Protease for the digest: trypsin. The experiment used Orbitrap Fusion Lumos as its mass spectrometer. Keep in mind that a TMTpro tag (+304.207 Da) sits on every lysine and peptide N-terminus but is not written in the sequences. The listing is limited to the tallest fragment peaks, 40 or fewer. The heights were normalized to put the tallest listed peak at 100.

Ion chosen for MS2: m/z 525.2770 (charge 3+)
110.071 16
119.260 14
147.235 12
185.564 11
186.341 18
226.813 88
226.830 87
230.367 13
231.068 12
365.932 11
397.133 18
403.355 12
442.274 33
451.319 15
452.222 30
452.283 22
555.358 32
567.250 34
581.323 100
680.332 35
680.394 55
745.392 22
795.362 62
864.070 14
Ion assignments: y3 +NYR 452.222 | y4 +D 567.250 | y5 +I 680.332 | y6 +D 795.362 | b1 +F 452.283 | b2 +E 581.323 | b3 +V 680.394
Candidate sequences:
- FEVVDIDNYR: confident
PTMs: only the fixed ones | Elemental formula: C65[13C]7H109N15[15N]2O22 | Calculated monoisotopic mass: 1572.8109 Da | Precursor mass error: -1.1 ppm | Intensity explained: 44% | Bond coverage: 7 of 9 | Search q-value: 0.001 | Precursor neutral mass: 1572.809 Da | Order not fixed by the main ion series: N8-R10